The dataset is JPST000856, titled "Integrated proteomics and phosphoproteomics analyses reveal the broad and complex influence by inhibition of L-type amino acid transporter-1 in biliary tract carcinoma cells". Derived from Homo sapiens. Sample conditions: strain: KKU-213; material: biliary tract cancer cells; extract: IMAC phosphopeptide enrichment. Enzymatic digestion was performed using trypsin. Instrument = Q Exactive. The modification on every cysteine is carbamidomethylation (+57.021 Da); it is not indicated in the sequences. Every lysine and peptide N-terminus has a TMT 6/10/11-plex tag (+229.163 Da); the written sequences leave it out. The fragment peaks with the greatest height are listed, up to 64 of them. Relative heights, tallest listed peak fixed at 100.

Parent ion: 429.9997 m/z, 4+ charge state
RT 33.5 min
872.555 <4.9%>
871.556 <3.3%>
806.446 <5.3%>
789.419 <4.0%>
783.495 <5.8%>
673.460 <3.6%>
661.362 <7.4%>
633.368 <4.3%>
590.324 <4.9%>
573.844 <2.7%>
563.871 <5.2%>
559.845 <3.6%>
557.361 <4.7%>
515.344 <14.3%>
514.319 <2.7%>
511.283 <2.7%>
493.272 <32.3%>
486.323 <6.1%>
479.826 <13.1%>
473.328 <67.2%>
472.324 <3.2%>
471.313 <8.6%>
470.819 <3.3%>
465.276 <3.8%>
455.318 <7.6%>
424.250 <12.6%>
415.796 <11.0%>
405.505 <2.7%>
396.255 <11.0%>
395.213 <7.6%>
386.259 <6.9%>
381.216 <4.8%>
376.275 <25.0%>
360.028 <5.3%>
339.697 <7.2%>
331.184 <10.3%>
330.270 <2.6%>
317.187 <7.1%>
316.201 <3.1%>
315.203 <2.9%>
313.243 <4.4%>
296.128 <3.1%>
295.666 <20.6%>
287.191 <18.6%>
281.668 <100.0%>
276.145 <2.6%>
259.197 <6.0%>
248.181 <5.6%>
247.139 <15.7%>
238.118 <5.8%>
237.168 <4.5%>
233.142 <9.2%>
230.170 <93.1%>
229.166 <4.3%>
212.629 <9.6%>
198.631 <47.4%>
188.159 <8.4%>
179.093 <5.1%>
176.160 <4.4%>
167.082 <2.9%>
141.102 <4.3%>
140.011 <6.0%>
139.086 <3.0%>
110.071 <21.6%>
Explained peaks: y1 (376.275), y2 (473.328), y2++ (237.168), y3++ (415.796), y4++ (479.826), y5++ (515.344), y6++ (563.871), b1 (287.191), b2 (424.250), b2++ (212.629), b3++ (296.128), y2-H2O (455.318), y4-NH3++ (471.313), b3-H3PO4 (493.272), b3-H3PO4++ (247.139), b4-H3PO4 (590.324), b4-H3PO4++ (295.666), b5-H3PO4 (661.362), b5-H3PO4++ (331.184), b6-H3PO4 (789.419), b6-H3PO4++ (395.213), b7-H3PO4++ (573.844), a1 (259.197), a2 (396.255), prec-H3PO4++++ (405.505), internal QK (486.323), internal AQK (557.361), immonium H (110.071), whole tag (230.170)
Candidate peptides:
1. GHS(+79.97)PAQKPK (confidence 0.99)
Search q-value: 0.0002; Species: Homo sapiens